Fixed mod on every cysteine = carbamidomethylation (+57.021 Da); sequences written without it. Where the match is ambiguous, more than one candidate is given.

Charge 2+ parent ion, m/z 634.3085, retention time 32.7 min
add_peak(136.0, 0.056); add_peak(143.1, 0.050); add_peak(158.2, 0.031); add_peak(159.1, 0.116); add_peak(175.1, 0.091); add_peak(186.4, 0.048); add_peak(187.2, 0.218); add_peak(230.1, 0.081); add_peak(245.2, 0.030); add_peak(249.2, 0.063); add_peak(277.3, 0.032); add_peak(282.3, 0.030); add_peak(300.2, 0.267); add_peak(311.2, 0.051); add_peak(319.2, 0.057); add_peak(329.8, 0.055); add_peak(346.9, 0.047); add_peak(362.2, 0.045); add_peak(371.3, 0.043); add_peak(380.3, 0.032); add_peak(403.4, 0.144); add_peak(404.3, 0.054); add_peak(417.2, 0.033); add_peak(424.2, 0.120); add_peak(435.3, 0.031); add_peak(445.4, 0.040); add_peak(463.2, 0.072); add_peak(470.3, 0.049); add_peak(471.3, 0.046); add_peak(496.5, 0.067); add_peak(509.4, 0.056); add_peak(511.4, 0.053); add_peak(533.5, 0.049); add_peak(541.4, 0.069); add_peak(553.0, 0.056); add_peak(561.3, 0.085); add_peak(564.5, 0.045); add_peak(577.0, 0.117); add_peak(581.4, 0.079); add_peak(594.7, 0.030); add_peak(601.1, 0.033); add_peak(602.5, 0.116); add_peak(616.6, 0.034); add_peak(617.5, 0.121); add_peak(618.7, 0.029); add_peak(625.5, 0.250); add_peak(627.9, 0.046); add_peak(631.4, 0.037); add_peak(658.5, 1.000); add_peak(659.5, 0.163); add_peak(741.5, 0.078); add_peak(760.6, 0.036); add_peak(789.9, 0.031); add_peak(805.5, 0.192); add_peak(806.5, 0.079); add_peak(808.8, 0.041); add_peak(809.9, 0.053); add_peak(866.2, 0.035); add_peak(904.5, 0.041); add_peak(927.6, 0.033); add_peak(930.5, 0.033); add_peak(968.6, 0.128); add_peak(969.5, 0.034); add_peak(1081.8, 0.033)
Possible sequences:
  SVLYM[Oxidation]PGSNQR 99%
Molecular formula: C53H86N16O18S; Error: -0.2 ppm; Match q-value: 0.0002; From protein: CoA ester lyase (BK022_19255, A0A1S1P2F1); Observed mass: 1266.602 Da
Fragment assignments: [(175.1, "y(1)"), (417.2, "y(3)"), (561.3, "y(5)"), (658.5, "y(6)"), (805.5, "y(7)"), (403.4, "y(7)^2"), (968.6, "y(8)"), (187.2, "b(2)"), (300.2, "b(3)"), (463.2, "b(4)"), (158.2, "y(1)-NH3"), (282.3, "b(3)-H2O"), (445.4, "b(4)-H2O"), (159.1, "a(2)"), (435.3, "a(4)"), (625.5, "precursor-H2O^2"), (136.0, "imm. Y"), (659.5, "y(6)+i"), (806.5, "y(7)+i"), (969.5, "y(8)+i")]

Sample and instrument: The sample was taken from Methylorubrum extorquens PA1. Sample conditions: strain: PA1; material: bacterial cells. Protease for the digest: trypsin. Setup: Orbitrap Fusion, HCD. Expect fragment mass errors of up to 0.5 m/z.